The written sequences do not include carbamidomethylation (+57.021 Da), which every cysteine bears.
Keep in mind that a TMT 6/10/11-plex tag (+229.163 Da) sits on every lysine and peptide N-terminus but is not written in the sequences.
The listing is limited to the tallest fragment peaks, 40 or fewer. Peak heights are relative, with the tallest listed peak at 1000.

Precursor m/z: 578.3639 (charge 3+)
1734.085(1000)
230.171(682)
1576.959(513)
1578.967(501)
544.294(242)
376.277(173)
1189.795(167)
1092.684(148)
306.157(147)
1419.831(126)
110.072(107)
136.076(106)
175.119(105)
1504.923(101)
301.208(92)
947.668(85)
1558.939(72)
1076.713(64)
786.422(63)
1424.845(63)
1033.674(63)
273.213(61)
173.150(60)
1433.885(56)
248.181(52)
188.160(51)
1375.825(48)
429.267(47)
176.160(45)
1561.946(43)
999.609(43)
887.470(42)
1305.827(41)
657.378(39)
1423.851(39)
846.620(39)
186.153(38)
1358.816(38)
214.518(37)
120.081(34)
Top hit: AQDIETLKK
Match confidence: 99%
Calculated monoisotopic mass: 1732.0703 Da
Cleavages seen: 7 of 8
Protein's organism: Homo sapiens
Order not fixed by the main ion series: L7-K8
Identified fragments: cleaved tag 230.171 | a1 273.213 | b1 301.208 | y1 376.277 | b2 429.267 | b3 544.294 | b4 657.378 | b5 786.422 | y3 846.620 | b6 887.470 | y4 947.668 | y5 1076.713 | y6 1189.795

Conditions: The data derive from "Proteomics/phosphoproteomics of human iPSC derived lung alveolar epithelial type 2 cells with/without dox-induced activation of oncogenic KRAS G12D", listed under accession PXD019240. The sample was sourced from Homo sapiens. Sample conditions: strain: iPSC line with NKX2-1 GFP and SFTPC tdTomato reporters; material: iPSC-derived alveolar epithelial type 2 cells; genotype: doxycycline-inducible KRAS G12D in AAVS1; extract: whole proteome; tmt mix: doxycycline vs vehicle. The protease here was trypsin. MS/MS acquired on Q Exactive HF-X. Fragments with a clear isotope pattern were recalculated as singly charged ions.